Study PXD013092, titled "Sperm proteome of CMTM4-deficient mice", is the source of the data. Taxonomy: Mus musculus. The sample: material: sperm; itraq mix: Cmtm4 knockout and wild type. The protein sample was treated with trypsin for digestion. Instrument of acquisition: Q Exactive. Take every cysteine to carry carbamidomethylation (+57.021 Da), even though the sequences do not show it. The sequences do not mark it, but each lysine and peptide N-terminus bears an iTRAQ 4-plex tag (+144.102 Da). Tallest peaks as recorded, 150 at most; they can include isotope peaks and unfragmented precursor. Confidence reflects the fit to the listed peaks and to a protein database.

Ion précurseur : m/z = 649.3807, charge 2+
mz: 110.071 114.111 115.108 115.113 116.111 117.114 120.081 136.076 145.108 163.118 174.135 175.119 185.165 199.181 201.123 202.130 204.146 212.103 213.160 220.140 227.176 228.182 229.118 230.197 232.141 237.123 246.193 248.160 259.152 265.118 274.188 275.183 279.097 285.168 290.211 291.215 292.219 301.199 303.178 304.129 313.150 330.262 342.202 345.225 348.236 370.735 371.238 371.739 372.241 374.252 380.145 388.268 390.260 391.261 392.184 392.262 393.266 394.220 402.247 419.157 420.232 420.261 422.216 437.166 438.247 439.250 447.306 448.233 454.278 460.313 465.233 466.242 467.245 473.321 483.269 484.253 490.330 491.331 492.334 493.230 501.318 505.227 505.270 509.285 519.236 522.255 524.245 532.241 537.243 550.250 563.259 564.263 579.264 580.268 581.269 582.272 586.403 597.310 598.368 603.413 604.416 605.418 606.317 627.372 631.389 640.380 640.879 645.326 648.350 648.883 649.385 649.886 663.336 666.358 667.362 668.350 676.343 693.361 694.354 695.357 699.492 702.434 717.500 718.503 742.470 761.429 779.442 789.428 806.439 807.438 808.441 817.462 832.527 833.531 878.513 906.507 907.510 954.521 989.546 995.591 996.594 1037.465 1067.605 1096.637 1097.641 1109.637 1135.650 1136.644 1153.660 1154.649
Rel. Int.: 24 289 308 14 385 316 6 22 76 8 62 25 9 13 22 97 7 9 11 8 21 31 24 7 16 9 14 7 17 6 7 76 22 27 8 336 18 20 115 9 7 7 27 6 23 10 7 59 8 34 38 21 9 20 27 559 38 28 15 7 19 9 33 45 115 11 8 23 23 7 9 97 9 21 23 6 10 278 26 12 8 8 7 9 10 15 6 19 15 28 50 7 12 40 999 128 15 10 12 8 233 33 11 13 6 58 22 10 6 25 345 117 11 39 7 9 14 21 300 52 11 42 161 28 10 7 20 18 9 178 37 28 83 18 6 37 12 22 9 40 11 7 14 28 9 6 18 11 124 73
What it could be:
  GTYDILVTK [99%]
Modifications: only the fixed ones
Chemical formula: C54[13C]6H100N12[15N]2O17
Monoisotopic mass: 1296.7533 Da
Mass error: -5.0 ppm
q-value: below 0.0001
From protein: cAMP-dependent protein kinase type II-alpha regulatory subunit (Prkar2a, P12367)
Residues the ladder does not order: none
Marked peaks:
291.215	y1
392.262	y2
491.331	y3
604.416	y4
717.500	y5
832.527	y6
995.591	y7
1096.637	y8
202.130	b1
303.178	b2
466.242	b3
581.269	b4
694.354	b5
807.438	b6
906.507	b7
274.188	y1-17
374.252	y2-18
473.321	y3-18
586.403	y4-18
699.492	y5-18
285.168	b2-18
448.233	b3-18
563.259	b4-18
676.343	b5-18
789.428	b6-18
989.546	b8-18
174.135	a1
275.183	a2
438.247	a3
666.358	a5
779.442	a6
878.513	a7
640.380	precursor-18^2+
649.385	precursor^2+
185.165	int(LV-28)
199.181	int(IL-28)
201.123	int(VT)
213.160	int(LV)
227.176	int(IL)
229.118	int(DI)
237.123	int(TY-28)
265.118	int(TY)
279.097	int(YD)
342.202	int(DIL)
380.145	int(TYD)
392.184	int(YDI)
493.230	int(TYDI)
136.076	immonium Y
145.108	cleaved tag
114.111	reporter ion
115.108	reporter ion
115.113	reporter ion
116.111	reporter ion
117.114	reporter ion
292.219	y1 M+1
393.266	y2 M+1
439.250	a3 M+1
467.245	b3 M+1
492.334	y3 M+1
564.263	b4-18 M+1
582.272	b4 M+1
605.418	y4 M+1
640.879	precursor-18^2+ M+1
649.886	precursor^2+ M+1
667.362	a5 M+1
695.357	b5 M+1
718.503	y5 M+1
808.441	b6 M+1
833.531	y6 M+1
907.510	b7 M+1
996.594	y7 M+1
1097.641	y8 M+1